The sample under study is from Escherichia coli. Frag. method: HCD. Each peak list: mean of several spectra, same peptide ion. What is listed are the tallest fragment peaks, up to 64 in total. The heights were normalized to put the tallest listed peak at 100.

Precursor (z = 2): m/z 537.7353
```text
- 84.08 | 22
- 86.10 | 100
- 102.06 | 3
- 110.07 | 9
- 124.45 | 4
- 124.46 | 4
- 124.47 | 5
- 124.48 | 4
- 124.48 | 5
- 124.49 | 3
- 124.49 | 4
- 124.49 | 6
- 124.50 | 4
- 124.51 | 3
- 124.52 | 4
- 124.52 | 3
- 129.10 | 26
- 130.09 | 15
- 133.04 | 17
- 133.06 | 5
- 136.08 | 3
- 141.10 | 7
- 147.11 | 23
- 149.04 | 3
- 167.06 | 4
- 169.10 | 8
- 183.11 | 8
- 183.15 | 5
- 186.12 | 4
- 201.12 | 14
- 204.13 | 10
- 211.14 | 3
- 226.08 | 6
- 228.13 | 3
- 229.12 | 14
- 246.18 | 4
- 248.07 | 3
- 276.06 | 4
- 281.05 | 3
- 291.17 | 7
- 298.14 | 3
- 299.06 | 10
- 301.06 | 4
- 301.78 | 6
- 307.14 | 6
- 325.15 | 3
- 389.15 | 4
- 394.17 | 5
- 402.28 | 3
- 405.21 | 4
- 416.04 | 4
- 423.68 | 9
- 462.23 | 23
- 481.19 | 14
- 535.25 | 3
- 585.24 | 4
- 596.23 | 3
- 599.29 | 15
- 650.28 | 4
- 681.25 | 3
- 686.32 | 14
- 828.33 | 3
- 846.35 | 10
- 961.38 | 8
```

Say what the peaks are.
147.11 = y1 +K; 204.13 = y2 +G; 291.17 = y3 +S; 405.21 = y4 +N; 462.23 = y5 +G; 599.29 = y6 +H; 686.32 = y7 +S; 846.35 = y8 +C[Carbamidomethyl]; 423.68 = y8(2+); 961.38 = y9 +D; 481.19 = y9(2+); 229.12 = b2 +ID; 389.15 = b3 +C[Carbamidomethyl]; 129.10 = y1-H2O; 130.09 = y1-NH3; 186.12 = y2-H2O; 201.12 = a2; 248.07 = internal-C[Carbamidomethyl]S; 276.06 = internal-DC[Carbamidomethyl]; 84.08 = K-NH3 immonium; 86.10 = L/I immonium; 110.07 = H immonium; 133.04 = C(cam) immonium

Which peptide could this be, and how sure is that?
IDC[Carbamidomethyl]SHGNSGK
ID confidence: confident, 99%

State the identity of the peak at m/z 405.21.
The annotation at m/z 405.21 is y4, which stands for the last 4 residues (NSGK), charge 1+.

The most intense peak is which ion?
For m/z 86.10, the assignment is L/I immonium: the immonium ion of leucine or isoleucine.

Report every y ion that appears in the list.
y1, y2, y3, y4, y5, y6, y7, y8 and y9.